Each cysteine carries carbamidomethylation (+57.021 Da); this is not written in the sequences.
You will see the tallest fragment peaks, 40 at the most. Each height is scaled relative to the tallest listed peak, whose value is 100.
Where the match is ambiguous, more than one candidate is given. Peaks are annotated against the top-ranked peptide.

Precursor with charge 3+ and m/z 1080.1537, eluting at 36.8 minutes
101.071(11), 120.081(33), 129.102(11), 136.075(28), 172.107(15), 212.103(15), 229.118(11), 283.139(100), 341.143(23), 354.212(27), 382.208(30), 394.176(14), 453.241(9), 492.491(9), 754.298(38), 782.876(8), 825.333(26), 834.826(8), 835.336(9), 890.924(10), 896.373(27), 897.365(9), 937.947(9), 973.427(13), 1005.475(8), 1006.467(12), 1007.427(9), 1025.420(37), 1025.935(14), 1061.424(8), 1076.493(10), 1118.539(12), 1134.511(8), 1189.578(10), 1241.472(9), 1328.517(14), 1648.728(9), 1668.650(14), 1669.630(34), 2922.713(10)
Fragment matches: 394.18 [y3], 754.30 [y7], 825.33 [y8], 896.37 [y9], 1025.42 [y10], 1241.47 [y12], 1328.52 [y13], 1668.65 [y16], 834.83 [y16^2], 1005.48 [b9], 1118.54 [b10], 1189.58 [b11], 129.10 [y1-18], 283.14 [int PGQ], 341.14 [int PNE], 382.21 [int PGQV], 101.07 [imm(Q)], 120.08 [imm(F)]
Suggested sequence: ITGECPFSLLAPGQVPNESSEEAAGSSESCK (strong)
Modifications: only the fixed ones
Precursor error: -1.5 ppm
Bonds covered: 11 of 30
Protein: Guanylate cyclase soluble subunit alpha-1 (GUCY1A1, Q02108)
Location: 11-41
Taxon: Homo sapiens
Measured neutral mass: 3237.439 Da

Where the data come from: This one is from Homo sapiens. Brain homogenized in SDS buffer, ultracentrifuged; pellet solubilized in formic acid; reduced, alkylated, trypsin digested; ERLIC (amine column) fractionation into ~26 fractions; nano C18 LC on Q Exactive, data-dependent HCD top10. The protease here was trypsin. The peptide ions were fragmented by HCD.